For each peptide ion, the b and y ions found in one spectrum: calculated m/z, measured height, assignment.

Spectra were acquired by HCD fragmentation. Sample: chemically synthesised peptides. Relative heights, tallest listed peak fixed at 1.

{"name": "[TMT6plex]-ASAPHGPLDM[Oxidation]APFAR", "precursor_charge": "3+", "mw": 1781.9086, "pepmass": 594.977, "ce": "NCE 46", "mz": [175.119, 246.156, 301.207, 347.198, 375.708, 388.239, 393.224, 424.235, 459.276, 480.777, 490.277, 538.290, 556.329, 561.314, 693.388, 750.410, 823.377], "height": [0.15, 0.02, 0.08, 0.09, 0.09, 0.34, 0.01, 0.02, 1.00, 0.01, 0.11, 0.05, 0.12, 0.09, 0.05, 0.02, 0.01], "assignment": ["y1+", "y2+", "b1+", "b5++", "b6++", "b2+", "y3+", "b7++", "b3+", "b8++", "y4+", "b9++", "b4+", "y5+", "b5+", "b6+", "y7+"]}

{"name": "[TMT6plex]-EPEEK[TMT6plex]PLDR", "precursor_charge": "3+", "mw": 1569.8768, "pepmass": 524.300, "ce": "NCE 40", "mz": [175.119, 290.146, 359.213, 403.230, 429.274, 456.266, 493.795, 500.283, 536.308, 558.317, 584.834, 585.308, 606.843, 641.376, 698.890, 714.351, 1212.679], "height": [1.00, 0.04, 0.48, 0.01, 0.10, 0.04, 0.09, 0.16, 0.34, 0.04, 0.02, 0.13, 0.63, 0.05, 0.30, 0.12, 0.04], "assignment": ["y1+", "y2+", "b1+", "y3+", "y5++", "b2+", "y6++", "y4+", "b5++", "y7++", "b6++", "b3+", "y8++", "b7++", "b8++", "b4+", "y8+"]}

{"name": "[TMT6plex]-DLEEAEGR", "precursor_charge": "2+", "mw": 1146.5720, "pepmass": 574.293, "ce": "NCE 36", "mz": [175.119, 232.140, 345.197, 361.183, 432.220, 458.281, 561.263, 587.324, 690.305, 716.366, 787.404, 803.389, 916.446, 973.468], "height": [0.31, 1.00, 0.40, 0.03, 0.34, 0.16, 0.24, 0.41, 0.12, 0.64, 0.45, 0.50, 0.51, 0.16], "assignment": ["y1+", "y2+", "b1+", "y3+", "y4+", "b2+", "y5+", "b3+", "y6+", "b4+", "b5+", "y7+", "b6+", "b7+"]}

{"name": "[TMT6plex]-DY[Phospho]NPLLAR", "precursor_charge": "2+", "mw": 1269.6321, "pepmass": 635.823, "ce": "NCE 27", "mz": [175.119, 246.156, 342.214, 345.197, 359.240, 569.377, 683.420, 702.270, 912.407, 926.450, 1025.491, 1096.528], "height": [1.00, 0.49, 0.13, 0.30, 0.80, 0.33, 0.07, 0.54, 0.87, 0.16, 0.49, 0.52], "assignment": ["y1+", "y2+", "y6++", "b1+", "y3+", "y5+", "y6+", "b3+", "b5+", "y7+", "b6+", "b7+"]}

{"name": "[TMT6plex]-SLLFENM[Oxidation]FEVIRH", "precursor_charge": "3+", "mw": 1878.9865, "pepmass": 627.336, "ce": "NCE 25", "mz": [156.077, 262.669, 312.178, 327.190, 400.724, 425.262, 430.286, 474.242, 524.330, 531.263, 543.370, 595.785, 653.373, 669.319, 690.439, 800.441, 819.481, 862.966, 933.524, 947.477, 1061.520, 1080.560], "height": [1.00, 0.06, 0.56, 0.06, 0.25, 0.56, 0.14, 0.28, 0.64, 0.39, 0.86, 0.08, 0.97, 0.06, 0.67, 0.89, 0.67, 0.61, 0.39, 0.08, 0.08, 0.22], "assignment": ["y1+", "y4++", "y2+", "y5++", "y6++", "y3+", "b2+", "y7++", "y4+", "y8++", "b3+", "y9++", "y5+", "y10++", "b4+", "y6+", "b5+", "b12++", "b6+", "y7+", "y8+", "b7+"]}